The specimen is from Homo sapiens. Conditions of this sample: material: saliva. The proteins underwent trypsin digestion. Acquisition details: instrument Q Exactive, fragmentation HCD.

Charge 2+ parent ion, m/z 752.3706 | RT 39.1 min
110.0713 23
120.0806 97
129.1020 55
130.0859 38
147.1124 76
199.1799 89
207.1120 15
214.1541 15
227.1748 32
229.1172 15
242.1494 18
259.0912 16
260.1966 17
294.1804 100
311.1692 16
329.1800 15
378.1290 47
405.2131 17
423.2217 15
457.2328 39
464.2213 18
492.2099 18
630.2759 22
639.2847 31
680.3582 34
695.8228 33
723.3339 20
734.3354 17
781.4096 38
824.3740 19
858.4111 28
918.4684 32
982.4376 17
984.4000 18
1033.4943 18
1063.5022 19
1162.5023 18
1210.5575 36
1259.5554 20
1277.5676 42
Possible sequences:
  LLDEDHTGTVEFK | 0.99
Theoretical neutral mass: 1502.7253 Da
Matched intensity: 75%
Bond coverage: 10 of 12
Protein's organism: Homo sapiens
Neutral mass: 1502.727 Da
Residues whose order the peaks leave open: D3-E4, G8-T9
Annotation:
147.1124,y1
294.1804,y2
423.2217,y3
680.3582,y6
781.4096,y7
918.4684,y8
1033.4943,y9
1277.5676,y11
639.2847,y11^2
695.8228,y12^2
227.1748,b2
723.3339,b6
824.3740,b7
982.4376,b9
1210.5575,b11
129.1020,y1-H2O
130.0859,y1-NH3
405.2131,y3-H2O
1259.5554,y11-H2O
630.2759,y11-H2O^2
1063.5022,b10-H2O
199.1799,a2
229.1172,LD internal
110.0713,H immonium
120.0806,F immonium